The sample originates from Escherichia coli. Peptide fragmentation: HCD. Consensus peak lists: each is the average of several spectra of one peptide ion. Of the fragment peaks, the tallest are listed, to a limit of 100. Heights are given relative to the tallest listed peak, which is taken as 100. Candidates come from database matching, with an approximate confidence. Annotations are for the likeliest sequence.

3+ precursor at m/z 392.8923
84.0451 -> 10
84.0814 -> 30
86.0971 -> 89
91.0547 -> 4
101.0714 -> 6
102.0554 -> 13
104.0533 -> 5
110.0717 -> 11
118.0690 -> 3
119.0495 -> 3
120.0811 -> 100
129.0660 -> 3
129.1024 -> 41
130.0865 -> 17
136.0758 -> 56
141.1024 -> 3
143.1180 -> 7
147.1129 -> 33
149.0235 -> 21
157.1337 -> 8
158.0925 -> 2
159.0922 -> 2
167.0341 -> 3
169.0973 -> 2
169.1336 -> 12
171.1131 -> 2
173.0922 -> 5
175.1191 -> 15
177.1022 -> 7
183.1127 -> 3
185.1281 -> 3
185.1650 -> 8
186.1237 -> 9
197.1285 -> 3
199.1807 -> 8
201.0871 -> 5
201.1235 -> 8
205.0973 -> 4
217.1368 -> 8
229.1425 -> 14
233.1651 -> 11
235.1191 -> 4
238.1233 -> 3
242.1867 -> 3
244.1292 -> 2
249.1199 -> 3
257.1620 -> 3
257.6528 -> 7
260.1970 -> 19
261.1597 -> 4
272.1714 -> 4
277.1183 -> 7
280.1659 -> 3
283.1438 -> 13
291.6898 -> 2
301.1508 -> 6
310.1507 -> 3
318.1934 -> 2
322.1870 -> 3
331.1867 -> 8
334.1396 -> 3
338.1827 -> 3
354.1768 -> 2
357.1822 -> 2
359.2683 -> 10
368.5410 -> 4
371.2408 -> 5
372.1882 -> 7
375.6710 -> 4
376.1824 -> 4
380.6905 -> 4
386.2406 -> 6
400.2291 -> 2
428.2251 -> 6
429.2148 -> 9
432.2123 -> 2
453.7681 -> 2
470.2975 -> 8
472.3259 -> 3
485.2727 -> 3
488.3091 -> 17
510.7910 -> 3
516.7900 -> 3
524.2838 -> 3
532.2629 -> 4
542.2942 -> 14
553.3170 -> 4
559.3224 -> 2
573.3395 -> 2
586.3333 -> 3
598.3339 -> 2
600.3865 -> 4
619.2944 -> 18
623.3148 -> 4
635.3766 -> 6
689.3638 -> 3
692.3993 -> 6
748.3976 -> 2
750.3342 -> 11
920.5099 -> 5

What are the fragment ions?
ion	m/z
y1	147.11
y2	260.20
y3	359.27
y4	488.31
y5	635.38
y5^2+	318.19
y6	692.40
y8	920.51
y10^2+	553.32
b2	129.07
b3	257.16
b4	372.19
b5	485.27
b6	542.29
b7	689.36
y1-H2O	129.10
y1-NH3	130.09
y2-H2O	242.19
y4-H2O	470.30
b3-H2O^2+	120.08
b4-H2O	354.18
b6-H2O	524.28
a2	101.07
internal-LG-CO	143.12
internal-LG	171.11
internal-GF-CO	177.10
internal-GK	186.12
internal-GF	205.10
internal-KD	244.13
internal-FE-CO	249.12
internal-FE	277.12
internal-GKD	301.15
internal-GFE	334.14
internal-FEV	376.18
imm E-H2O	84.05
imm K-NH3	84.08
imm L/I	86.10
imm E	102.06

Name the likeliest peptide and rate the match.
AGKDLGFEVIK
Probability: 99%
Also possible: none

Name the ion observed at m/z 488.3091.
m/z 488.3091 corresponds to y4, i.e. the last 4 residues (EVIK), charge 1+.